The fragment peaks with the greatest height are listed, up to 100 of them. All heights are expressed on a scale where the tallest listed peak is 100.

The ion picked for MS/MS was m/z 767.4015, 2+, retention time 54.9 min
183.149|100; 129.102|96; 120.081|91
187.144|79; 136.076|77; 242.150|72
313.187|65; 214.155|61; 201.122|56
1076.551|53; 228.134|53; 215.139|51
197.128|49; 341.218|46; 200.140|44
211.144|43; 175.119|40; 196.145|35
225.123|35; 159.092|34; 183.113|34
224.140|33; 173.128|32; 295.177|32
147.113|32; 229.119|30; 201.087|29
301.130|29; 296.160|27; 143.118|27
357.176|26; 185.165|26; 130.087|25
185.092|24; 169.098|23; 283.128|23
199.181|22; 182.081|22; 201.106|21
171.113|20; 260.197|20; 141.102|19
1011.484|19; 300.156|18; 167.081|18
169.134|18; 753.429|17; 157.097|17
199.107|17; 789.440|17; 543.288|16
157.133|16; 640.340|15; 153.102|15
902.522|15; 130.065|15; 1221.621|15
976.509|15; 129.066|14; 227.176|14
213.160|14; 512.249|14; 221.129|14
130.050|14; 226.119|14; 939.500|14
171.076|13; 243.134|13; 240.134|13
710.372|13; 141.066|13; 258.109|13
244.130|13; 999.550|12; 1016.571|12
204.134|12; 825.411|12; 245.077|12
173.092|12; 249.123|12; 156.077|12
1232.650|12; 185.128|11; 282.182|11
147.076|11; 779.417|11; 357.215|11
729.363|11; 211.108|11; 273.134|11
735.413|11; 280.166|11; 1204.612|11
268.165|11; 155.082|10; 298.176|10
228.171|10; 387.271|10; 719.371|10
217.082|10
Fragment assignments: 182.081 = y1+ +Y, 283.128 = y2+ +T, 710.372 = y6+, 825.411 = y7+ +D, 1011.484 = y8+ +W, 1221.621 = y10+ +PI, 242.150 = b2+ +QL, 313.187 = b3+ +A, 224.140 = b2-H2O+, 225.123 = b2-NH3+, 295.177 = b3-H2O+, 296.160 = b3-NH3+, 214.155 = a2+, 282.182 = int LAP, 300.156 = int LGE, 357.215 = int DKL, 512.249 = int PIWD, 753.429 = int PIWDKL, 136.076 = imm Y, 159.092 = imm W
Best hit: QLAPIWDKLGETY - 99%
Modifications: none; Formula: C72H108N16O21; Monoisotopic mass: 1532.7875 Da; Intensity explained: 24%; Bonds covered: 7 of 12; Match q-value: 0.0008; Protein: Protein disulfide-isomerase (P4hb, P09103); Protein positions: 404-416; Species: Mus musculus; Measured neutral mass: 1532.788 Da; Residues the ladder does not order: Q1-L2, P4-I5, K8-E11

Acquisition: The specimen is from Mus musculus. The peptides result from digestion with trypsin. Measured on Q Exactive HF (HCD).